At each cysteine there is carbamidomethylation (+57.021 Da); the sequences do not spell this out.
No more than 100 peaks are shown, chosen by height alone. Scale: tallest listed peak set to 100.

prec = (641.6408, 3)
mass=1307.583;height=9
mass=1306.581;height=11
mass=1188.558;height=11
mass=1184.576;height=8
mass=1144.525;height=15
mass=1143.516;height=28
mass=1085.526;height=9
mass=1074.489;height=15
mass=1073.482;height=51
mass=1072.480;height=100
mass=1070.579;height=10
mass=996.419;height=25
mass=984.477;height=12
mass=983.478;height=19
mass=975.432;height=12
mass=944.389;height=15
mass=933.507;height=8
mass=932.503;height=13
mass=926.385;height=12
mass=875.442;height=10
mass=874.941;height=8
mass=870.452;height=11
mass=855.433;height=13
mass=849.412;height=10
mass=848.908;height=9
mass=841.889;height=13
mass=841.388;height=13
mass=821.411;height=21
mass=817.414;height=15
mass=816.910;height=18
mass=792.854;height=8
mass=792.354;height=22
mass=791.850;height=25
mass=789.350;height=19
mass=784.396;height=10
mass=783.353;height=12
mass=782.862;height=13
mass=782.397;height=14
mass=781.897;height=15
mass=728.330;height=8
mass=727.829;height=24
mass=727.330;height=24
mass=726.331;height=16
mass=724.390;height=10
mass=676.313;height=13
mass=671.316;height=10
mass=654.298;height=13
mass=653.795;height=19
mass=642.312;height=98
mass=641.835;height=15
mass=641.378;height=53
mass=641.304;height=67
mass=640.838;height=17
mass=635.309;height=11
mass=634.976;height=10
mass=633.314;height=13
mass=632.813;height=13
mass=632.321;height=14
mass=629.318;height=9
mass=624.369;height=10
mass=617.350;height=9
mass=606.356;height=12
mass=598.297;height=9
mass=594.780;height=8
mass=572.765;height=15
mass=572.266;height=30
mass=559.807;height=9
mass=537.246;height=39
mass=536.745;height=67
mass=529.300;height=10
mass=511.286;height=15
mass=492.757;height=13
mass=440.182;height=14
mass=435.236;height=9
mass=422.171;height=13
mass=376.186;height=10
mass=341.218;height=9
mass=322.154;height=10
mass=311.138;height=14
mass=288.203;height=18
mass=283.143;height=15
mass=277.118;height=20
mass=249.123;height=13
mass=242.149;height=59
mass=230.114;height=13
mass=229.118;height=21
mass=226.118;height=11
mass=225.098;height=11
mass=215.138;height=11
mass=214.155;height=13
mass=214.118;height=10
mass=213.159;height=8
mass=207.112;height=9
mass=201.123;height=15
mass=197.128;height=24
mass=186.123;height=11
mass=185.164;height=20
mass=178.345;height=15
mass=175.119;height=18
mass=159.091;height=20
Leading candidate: GALVEFYAPWCGHCKK [firm]
Calculated mass: 1921.8967 Da; Matched intensity: 41%; Backbone bonds with an ion: 10 of 15
Interpreted peaks: 159.091 -> immonium W, 214.155 -> a3, 242.149 -> b3, 341.218 -> b4, 376.186 -> int. VEF, 422.171 -> int. EFY-18, 435.236 -> y3, 440.182 -> int. EFY, 536.745 -> y8^2, 537.246 -> y8^2 iso1, 572.266 -> y9^2, 572.765 -> y9^2 iso1, 629.318 -> y5, 653.795 -> y10^2, 654.298 -> y10^2 iso1, 727.330 -> y11^2, 727.829 -> y11^2 iso1, 728.330 -> y11^2 iso2, 789.350 -> y6, 791.850 -> y12^2, 792.354 -> y12^2 iso1, 792.854 -> y12^2 iso2, 841.388 -> y13^2, 841.889 -> y13^2 iso1, 975.432 -> y7, 1072.480 -> y8, 1073.482 -> y8 iso1, 1074.489 -> y8 iso2, 1143.516 -> y9, 1144.525 -> y9 iso1, 1306.581 -> y10, 1307.583 -> y10 iso1
Likely interfering peptide: VGGSGAALFDYAR, charge 2, m/z 642.32; its peaks: 175.119 -> y1, 214.118 -> b3, 671.316 -> y5, 784.396 -> y6, 855.433 -> y7, 1184.576 -> y12

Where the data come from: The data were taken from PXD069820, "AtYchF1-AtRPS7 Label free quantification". The analysed material came from Arabidopsis thaliana. The sample: material: whole seedlings; time: 11 days old. Digestion protease: trypsin. Instrument: Orbitrap Fusion Lumos, HCD.